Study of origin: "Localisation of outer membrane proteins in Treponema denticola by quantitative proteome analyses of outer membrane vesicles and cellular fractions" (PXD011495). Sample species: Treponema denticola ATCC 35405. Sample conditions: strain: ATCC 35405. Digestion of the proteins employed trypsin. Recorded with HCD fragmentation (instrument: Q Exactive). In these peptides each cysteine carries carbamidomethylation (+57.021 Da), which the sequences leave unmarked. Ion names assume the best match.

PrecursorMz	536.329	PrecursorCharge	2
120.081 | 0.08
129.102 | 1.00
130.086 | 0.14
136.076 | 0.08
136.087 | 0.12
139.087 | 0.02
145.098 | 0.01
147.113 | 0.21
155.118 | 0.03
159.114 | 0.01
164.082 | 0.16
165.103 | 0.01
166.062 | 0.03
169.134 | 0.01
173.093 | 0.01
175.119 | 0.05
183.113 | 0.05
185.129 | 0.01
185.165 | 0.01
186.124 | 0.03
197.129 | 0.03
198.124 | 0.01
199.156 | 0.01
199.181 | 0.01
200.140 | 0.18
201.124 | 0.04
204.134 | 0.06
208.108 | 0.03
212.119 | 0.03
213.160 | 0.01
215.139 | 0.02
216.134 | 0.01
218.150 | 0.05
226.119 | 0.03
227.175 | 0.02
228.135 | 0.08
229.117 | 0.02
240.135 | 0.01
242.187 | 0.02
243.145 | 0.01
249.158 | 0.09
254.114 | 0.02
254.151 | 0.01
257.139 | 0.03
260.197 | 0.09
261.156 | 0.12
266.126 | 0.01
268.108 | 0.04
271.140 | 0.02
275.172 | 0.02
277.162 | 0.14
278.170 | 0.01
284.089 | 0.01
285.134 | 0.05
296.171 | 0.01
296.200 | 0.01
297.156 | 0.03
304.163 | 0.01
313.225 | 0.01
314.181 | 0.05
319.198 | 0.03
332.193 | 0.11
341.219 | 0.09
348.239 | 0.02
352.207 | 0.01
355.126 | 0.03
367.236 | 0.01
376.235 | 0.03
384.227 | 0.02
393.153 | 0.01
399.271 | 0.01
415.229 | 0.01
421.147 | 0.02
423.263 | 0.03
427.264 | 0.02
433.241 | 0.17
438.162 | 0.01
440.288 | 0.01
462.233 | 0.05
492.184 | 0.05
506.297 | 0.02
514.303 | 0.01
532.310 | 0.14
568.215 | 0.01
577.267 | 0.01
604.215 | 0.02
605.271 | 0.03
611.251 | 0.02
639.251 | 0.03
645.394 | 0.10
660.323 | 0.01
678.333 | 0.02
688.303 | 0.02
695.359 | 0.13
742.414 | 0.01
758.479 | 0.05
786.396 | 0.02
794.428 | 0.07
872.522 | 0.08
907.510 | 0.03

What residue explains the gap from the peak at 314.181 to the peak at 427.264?
The gap equals 113.083 and corresponds to leucine or isoleucine (L/I), which has a residue mass of 113.084.

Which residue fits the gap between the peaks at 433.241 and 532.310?
The gap equals 99.069 and corresponds to valine (V), which has a residue mass of 99.068.

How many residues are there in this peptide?
11 residues long.

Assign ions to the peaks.
147.113 is y(1) +K | 204.134 is y(2) +G | 261.156 is y(3) +G | 332.193 is y(4) +A | 433.241 is y(5) +T | 532.310 is y(6) +V | 645.394 is y(7) +I | 758.479 is y(8) +L | 872.522 is y(9) +N | 200.140 is b(2) +AK | 314.181 is b(3) +N | 427.264 is b(4) +L | 129.102 is y(1)-H2O | 130.086 is y(1)-NH3 | 186.124 is y(2)-H2O | 243.145 is y(3)-H2O | 415.229 is y(5)-H2O | 514.303 is y(6)-H2O | 183.113 is b(2)-NH3 | 296.171 is b(3)-H2O | 297.156 is b(3)-NH3 | 399.271 is a(4) | 341.219 is internal NLI | 440.288 is internal NLIV

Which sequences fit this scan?
AKNLIVTAGGK
ID confidence: 99%
Could also be: none